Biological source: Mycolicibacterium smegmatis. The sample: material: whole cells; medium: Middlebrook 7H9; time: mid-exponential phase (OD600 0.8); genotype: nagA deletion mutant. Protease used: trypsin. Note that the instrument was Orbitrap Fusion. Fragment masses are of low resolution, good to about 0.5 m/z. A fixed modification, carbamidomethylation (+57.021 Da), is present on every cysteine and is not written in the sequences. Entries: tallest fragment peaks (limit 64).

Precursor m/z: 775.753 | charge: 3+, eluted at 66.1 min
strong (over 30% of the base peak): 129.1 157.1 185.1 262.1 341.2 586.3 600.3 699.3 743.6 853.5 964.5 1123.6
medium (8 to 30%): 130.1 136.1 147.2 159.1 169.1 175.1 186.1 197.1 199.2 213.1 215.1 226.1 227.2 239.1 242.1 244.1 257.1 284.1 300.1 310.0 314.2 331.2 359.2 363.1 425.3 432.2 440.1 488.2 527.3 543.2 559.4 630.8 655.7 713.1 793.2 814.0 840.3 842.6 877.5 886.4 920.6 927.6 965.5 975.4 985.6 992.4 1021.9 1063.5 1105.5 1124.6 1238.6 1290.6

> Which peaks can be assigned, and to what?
[(147.2, "y1+ +K"), (600.3, "y5+"), (699.3, "y6+ +V"), (927.6, "y8+ +LD"), (1123.6, "y10+ +PV"), (630.8, "y11++ +H"), (743.6, "y13++ +PQ"), (793.2, "y14++ +V"), (842.6, "y15++ +V"), (185.1, "b2+ +SP"), (284.1, "b3+ +V"), (341.2, "b4+ +G"), (543.2, "b6+ +SD"), (840.3, "b9+ +VVV"), (814.0, "b16++"), (129.1, "y1-H2O+"), (157.1, "a2+"), (1124.6, "y10+ M+1")]

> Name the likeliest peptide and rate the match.
SPVGSDVVVPQHPVLDVPVEQK
Certainty: firm